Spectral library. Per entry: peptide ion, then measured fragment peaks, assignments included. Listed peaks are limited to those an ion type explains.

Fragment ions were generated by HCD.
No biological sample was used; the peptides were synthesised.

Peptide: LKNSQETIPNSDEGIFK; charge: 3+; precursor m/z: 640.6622
120.081 5 imm(F)
129.102 25 y1-18
130.087 4 y1-17
147.113 9 y1
184.108 6 internal PN-28
212.103 20 internal PN
242.186 7 b2
294.181 22 y2
299.135 7 internal PNS
330.140 4 internal NSQ
356.230 3 b3
392.204 13 b7-18(2+)
401.210 9 b7(2+)
414.161 13 internal PNSD
459.182 6 internal NSQE
464.288 16 y4
494.741 9 y9-18(2+)
495.234 25 y9-17(2+)
503.746 100 y9(2+)
543.205 8 internal PNSDE
571.322 5 b5
593.331 19 y5
600.227 8 internal PNSDEG
700.364 10 b6
708.356 8 y6
783.400 29 b7-18
795.388 30 y7
801.410 34 b7
886.499 4 a8
892.407 6 y8-17
896.486 8 b8-18
897.477 8 b8-17
909.432 31 y8
914.495 18 b8
988.475 4 y9-18
989.462 7 y9-17
1006.485 88 y9
Probability: 99%

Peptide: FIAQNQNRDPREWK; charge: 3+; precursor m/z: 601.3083
120.081 68 imm(F)
129.102 7 y1-18
130.086 4 y1-17
147.113 6 y1
200.102 3 internal AQ
233.165 65 a2
254.162 7 internal PR
261.160 11 b2
333.193 5 y2
358.198 16 y5(2+)
383.203 6 internal PRE
444.222 3 y3-18
569.283 4 internal PREW
671.830 5 y10(2+)
684.344 2 b6-18
697.379 6 y5-18
698.366 11 y5-17
715.389 100 y5
727.350 3 y11-17(2+)
735.865 6 y11(2+)
762.374 3 y12-18(2+)
762.870 7 y12-17(2+)
771.382 49 y12(2+)
827.927 8 y13(2+)
1087.528 10 b9
Probability: 99%